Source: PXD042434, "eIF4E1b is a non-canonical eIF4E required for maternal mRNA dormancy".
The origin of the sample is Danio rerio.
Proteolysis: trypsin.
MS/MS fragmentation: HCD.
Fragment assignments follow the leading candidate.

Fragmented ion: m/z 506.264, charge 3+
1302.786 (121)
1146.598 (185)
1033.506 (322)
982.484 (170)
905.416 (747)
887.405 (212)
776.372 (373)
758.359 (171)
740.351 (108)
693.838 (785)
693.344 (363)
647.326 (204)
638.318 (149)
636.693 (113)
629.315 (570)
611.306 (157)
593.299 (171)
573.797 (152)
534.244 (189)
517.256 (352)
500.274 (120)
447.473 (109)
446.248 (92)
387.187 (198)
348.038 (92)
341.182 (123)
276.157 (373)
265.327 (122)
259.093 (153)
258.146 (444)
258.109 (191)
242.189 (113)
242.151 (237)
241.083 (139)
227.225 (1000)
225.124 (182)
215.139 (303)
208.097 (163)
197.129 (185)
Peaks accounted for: 276.157 y2 | 534.244 y4 | 647.326 y5 | 776.372 y6 | 905.416 y7 | 1033.506 y8 | 517.256 y8++ | 1146.598 y9 | 573.797 y9++ | 638.318 y10++ | 242.151 b2 | 258.146 y2-H2O | 387.187 y3-H2O | 629.315 y5-H2O | 758.359 y6-H2O | 887.405 y7-H2O | 693.344 y11-H2O++ | 693.838 y11-NH3++ | 225.124 b2-NH3 | 241.083 EE-H2O internal | 242.189 LK internal | 258.109 QE internal | 259.093 EE internal | 500.274 ELKE internal
Possible identities:
  LQELKEELEEEK	0.99
Modified residues: none
Chemical formula: C65H109N15O26
Calculated monoisotopic mass: 1515.7668 Da
Bonds covered: 8 of 11
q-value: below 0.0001
Protein: Eukaryotic translation initiation factor 4E-binding protein 3-like (eif4ebp3l, Q98TT6)
Species: Danio rerio
Residues the ladder does not order: L1-Q2, E11-K12